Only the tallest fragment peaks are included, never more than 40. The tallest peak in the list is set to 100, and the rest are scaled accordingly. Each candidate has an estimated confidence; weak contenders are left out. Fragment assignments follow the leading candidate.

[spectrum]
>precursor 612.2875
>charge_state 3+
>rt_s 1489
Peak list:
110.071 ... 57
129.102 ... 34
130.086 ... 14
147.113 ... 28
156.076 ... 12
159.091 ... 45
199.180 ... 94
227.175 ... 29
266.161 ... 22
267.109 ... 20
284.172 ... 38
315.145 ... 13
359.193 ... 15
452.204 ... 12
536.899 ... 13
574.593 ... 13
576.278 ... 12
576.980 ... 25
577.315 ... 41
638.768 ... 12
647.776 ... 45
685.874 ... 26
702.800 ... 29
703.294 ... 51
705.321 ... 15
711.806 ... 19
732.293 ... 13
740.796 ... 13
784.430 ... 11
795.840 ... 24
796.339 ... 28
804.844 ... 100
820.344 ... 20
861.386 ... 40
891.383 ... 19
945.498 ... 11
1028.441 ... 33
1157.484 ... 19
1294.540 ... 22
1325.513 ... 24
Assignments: 110.071 [imm. H], 129.102 [y1-H2O], 130.086 [y1-NH3], 147.113 [y1], 159.091 [imm. W], 199.180 [a2], 227.175 [b2], 266.161 [y2-H2O], 267.109 [int(HE)], 284.172 [y2], 315.145 [int(WQ)], 452.204 [int(WQH)], 536.899 [y12+++], 574.593 [y13+++], 576.278 [y4], 638.768 [y10-H2O++], 647.776 [y10++], 702.800 [y11-H2O++], 703.294 [y11-NH3++], 705.321 [y5], 711.806 [y11++], 795.840 [y12-H2O++], 796.339 [y12-NH3++], 804.844 [y12++], 820.344 [y6], 861.386 [y13++], 891.383 [y7], 1028.441 [y8], 1157.484 [y9], 1294.540 [y10]
Rank 1: ILWQHEHADEYEHK, probability 0.99
Chemical formula: C83H115N23O25; Theoretical neutral mass: 1833.8434 Da; Precursor error: -1.5 ppm; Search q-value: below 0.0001; Observed mass: 1833.841 Da; Order not shown by the fragments: Y11-E12

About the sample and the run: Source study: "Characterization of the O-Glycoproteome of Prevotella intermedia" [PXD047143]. The sample derives from Prevotella intermedia ATCC 25611 = DSM 20706. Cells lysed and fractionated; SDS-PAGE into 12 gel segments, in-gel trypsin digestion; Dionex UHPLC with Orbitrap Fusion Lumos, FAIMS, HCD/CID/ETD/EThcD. Sample details: strain: ATCC 25611. Protease used: trypsin. Note that the instrument was Orbitrap Fusion Lumos.